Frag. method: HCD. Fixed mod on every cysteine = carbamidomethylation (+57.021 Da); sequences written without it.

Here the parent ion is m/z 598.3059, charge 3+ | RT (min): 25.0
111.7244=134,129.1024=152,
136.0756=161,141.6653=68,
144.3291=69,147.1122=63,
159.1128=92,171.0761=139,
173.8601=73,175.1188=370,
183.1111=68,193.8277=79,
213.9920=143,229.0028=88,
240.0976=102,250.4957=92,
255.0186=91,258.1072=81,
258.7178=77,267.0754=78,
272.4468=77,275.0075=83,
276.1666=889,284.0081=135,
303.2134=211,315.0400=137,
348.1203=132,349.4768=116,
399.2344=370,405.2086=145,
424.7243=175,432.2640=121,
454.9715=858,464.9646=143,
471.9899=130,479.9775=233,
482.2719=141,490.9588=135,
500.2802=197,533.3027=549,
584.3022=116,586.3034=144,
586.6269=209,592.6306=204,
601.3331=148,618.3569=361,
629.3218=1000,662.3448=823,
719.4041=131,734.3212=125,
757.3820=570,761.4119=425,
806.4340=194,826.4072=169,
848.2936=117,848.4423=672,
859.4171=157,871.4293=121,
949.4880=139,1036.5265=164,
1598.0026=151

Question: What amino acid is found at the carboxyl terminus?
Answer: E, glutamate.

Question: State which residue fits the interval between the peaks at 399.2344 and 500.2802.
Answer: Observed difference: 101.0458. Matching residue: threonine (T). Residue mass: 101.0477.

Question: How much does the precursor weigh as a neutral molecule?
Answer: 1791.896 Da [(m/z − 1.00728) × 3].

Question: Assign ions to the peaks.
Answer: 533.3027 y4, 662.3448 y5 +E, 761.4119 y6 +V, 848.4423 y7 +S, 424.7243 y7^2, 949.4880 y8 +T, 1036.5265 y9 +S, 399.2344 b3 +RIE, 500.2802 b4 +T, 629.3218 b5 +E, 757.3820 b6 +Q, 482.2719 b4-18, 826.4072 b7-18, 601.3331 a5, 592.6306 prec-17^3

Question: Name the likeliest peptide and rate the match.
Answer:
* RIETEQSTSVEKEKE: 90%

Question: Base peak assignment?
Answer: At m/z 629.3218 the ion is b5, which denotes the first 5 residues (RIETE), charge 1+.

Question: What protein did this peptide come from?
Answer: Signal-transducing adaptor protein 1 (STAP1, Q9ULZ2), residues 149 to 163.

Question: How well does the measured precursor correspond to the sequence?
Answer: The error is +6.0 ppm, given a calculated m/z of 598.3023.

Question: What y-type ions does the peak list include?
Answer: y4, y5, y6, y7, y8 and y9.